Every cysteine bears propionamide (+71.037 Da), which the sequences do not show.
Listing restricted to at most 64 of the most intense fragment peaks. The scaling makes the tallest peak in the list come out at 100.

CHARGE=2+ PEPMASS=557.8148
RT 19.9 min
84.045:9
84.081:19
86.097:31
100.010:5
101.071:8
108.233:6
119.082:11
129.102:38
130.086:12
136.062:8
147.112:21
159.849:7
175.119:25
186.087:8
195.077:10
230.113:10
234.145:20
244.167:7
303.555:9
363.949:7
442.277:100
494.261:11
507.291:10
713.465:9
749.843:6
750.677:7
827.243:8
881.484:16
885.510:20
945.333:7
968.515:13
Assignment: TQGDRPLLSK
Assignment confidence: secure
Molecular formula: C47H83N15O16
Theoretical neutral mass: 1113.6142 Da
Error: +0.7 ppm
Intensity explained: 50%
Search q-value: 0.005
Measured neutral mass: 1113.615 Da
Order not fixed by the main ion series: G3-D4, R5-L8
Annotation:
84.045	immonium Q-NH3
84.081	immonium K-NH3
86.097	immonium L/I
101.071	immonium Q
129.102	y1-H2O
130.086	y1-NH3
147.112	y1
230.113	b2
234.145	y2
507.291	y9²⁺
713.465	y6
881.484	b8
885.510	y8
968.515	b9

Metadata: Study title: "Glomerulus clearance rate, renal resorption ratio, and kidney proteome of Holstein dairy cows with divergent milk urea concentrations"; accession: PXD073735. Species of origin: Bos taurus. Experimental condition: strain: German Holstein; material: kidney cortex and medulla; medium: total mixed ration, 15% crude protein. The protease here was trypsin. Tandem mass spectra were obtained on Q Exactive HF.